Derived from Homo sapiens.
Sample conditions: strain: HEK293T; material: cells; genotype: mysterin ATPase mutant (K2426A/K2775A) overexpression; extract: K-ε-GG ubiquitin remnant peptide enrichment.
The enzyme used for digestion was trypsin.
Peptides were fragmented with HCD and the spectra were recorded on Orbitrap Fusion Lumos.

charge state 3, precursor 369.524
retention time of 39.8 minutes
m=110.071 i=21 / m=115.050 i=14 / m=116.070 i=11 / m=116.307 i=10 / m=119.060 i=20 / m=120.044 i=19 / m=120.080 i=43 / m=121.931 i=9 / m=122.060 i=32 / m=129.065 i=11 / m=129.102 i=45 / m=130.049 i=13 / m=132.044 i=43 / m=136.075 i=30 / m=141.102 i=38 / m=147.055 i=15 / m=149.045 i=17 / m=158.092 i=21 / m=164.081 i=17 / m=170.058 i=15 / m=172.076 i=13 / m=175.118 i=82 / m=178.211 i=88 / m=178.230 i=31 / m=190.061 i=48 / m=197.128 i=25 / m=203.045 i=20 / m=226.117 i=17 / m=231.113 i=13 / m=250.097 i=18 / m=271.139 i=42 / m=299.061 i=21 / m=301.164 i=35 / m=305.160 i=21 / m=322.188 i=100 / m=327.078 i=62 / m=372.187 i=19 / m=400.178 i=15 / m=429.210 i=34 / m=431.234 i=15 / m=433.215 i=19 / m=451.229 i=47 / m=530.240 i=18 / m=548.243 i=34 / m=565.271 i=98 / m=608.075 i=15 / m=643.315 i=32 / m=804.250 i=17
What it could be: {"GK[GG]ELNEFR": "confident"}
PTMs: a diglycine remnant of ubiquitin on K2; Share of listed intensity explained: 36%; Protein match: Prefoldin subunit 2 (PFDN2, Q9UHV9); Location: 112-119
Matched peaks: 175.118: y1; 322.188: y2; 451.229: y3; 226.117: y3^2; 565.271: y4; 429.210: b3; 158.092: y1-NH3; 305.160: y2-NH3; 433.215: y3-H2O; 548.243: y4-NH3; 120.080: immonium F